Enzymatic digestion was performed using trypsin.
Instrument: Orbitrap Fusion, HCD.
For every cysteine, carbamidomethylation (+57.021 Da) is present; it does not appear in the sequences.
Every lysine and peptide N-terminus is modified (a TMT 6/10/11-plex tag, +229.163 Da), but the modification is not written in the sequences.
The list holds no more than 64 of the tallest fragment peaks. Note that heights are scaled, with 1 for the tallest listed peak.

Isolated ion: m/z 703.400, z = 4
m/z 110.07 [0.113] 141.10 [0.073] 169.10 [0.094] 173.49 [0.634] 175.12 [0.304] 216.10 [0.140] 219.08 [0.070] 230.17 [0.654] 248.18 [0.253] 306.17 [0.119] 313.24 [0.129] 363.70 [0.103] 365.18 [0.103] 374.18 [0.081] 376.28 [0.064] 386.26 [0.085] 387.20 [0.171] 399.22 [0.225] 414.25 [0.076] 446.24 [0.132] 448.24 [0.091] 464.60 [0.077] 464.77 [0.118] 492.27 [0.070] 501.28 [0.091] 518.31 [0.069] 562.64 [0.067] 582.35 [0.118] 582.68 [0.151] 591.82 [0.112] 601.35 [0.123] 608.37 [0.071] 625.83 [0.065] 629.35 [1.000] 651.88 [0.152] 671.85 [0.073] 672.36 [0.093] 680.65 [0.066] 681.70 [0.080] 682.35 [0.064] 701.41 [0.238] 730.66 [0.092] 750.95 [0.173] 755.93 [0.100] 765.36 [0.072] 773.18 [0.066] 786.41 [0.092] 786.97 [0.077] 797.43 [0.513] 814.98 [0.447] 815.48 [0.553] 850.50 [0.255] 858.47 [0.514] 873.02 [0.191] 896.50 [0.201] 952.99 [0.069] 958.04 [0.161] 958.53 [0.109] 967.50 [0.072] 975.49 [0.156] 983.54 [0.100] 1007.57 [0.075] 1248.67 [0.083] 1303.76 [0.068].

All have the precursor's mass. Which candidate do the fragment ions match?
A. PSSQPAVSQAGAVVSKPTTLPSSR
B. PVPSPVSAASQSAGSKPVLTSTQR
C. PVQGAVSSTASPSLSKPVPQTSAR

PSSQPAVSQAGAVVSKPTTLPSSR, candidate A. In terms of matched b and y ions, the counts are 17 for A, 1 for B and 1 for C.

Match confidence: confident
Fragment annotation: y1 (175.12), y4 (446.24), y8 (858.47), y9(2+) (608.37), y10(2+) (651.88), y11(2+) (701.41), y12(2+) (750.95), y14(2+) (814.98), y15(2+) (850.50), y17(2+) (958.04), y18(2+) (1007.57), b2 (414.25), b3 (501.28), b4 (629.35), b6 (797.43), b7 (896.50), b8 (983.54), a2 (386.26), a4 (601.35), internal PA-28 (141.10), internal PA (169.10), internal SQ (216.10), internal TLPS (399.22), tag ion (230.17), y14(2+) isotope (815.48)